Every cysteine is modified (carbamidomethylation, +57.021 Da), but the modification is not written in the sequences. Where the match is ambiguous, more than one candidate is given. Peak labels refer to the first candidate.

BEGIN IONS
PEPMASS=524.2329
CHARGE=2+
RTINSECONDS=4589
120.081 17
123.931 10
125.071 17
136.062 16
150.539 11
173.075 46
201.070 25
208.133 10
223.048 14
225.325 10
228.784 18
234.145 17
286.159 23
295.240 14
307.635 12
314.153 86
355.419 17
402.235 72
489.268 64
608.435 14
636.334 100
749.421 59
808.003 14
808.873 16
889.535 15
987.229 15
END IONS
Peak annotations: 234.145: y2 +SK, 402.235: y4 +PA, 489.268: y5 +S, 636.334: y6 +F, 749.421: y7 +I, 201.070: b2-H3PO4, 314.153: b3-H3PO4, 120.081: imm(F)
Proposed peptides: {"S[Phospho]MIFSPASK": "confident"}
Modified residues: phosphorylation on S1; Mass error: +0.4 ppm; Intensity explained: 60%; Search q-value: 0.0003; Protein match: Stromal interaction molecule 2 (STIM2, Q9P246); Position in protein: 661-669; Stretches of unproven order: S1-M2, P6-A7, S8-K9

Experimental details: Sample: Homo sapiens. The protease used was trypsin. Acquisition instrument: Q Exactive.